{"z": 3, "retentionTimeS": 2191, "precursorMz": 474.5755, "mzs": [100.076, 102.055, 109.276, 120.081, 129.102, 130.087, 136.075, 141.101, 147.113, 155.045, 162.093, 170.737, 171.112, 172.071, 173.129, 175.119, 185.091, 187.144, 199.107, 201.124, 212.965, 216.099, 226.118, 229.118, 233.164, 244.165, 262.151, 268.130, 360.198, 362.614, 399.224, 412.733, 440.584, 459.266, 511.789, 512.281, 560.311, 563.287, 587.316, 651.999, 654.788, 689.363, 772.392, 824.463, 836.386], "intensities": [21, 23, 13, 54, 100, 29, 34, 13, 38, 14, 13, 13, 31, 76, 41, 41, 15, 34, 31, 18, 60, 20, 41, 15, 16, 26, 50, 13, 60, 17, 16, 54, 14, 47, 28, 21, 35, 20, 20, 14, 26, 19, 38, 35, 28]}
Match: GNVTTIM(ox)ETVGQR [99%]
Formula: C57H100N18O22S | Precursor mass error: +4.7 ppm | Matched intensity: 28% | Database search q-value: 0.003 | Organism: Bos taurus | Residues the ladder does not order: G1-N2, V3-I6, G11-Q12
Annotated peaks: imm(E) 102.055; b2-NH3 155.045; b2 172.071; y1 175.119; y3 360.198; y4 459.266; y5 560.311; y6 689.363; y7-CH4SO 772.392; y7 836.386

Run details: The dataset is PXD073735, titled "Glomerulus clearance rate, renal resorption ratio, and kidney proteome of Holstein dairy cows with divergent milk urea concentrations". The sample material stems from Bos taurus. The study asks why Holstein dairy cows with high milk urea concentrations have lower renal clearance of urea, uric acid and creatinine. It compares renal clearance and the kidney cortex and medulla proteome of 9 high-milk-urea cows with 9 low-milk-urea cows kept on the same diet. The sample: strain: German Holstein; material: kidney cortex and medulla; medium: total mixed ration, 15% crude protein. Cleaved with trypsin. Measured on Q Exactive HF.